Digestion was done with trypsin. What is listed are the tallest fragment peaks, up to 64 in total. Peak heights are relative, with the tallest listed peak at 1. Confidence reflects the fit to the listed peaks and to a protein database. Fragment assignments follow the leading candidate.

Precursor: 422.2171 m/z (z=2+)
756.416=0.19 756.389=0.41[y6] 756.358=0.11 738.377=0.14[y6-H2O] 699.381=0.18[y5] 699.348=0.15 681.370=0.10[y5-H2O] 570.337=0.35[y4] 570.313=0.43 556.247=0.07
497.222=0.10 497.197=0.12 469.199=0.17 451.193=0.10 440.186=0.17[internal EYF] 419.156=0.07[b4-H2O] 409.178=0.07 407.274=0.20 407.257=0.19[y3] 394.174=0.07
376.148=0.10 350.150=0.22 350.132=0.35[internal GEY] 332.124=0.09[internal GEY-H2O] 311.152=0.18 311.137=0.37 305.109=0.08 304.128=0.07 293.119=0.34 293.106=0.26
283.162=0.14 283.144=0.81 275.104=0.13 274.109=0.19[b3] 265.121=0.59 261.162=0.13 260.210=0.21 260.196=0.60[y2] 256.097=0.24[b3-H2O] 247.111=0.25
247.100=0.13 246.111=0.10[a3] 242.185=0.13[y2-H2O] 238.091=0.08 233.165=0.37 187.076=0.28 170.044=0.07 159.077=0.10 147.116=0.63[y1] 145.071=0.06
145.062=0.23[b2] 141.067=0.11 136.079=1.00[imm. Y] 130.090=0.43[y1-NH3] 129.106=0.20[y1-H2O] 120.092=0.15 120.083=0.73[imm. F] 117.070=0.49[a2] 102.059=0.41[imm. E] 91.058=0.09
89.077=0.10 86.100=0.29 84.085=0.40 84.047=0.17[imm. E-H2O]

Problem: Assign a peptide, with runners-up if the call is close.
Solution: SGEYFIK
Assignment confidence: firm, 99%

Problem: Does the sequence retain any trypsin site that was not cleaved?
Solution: No, none.

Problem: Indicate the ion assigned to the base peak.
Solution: m/z 136.079 is imm. Y: the immonium ion of tyrosine.

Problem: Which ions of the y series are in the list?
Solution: y1, y2, y3, y4, y5 and y6.

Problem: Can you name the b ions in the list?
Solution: b2 and b3.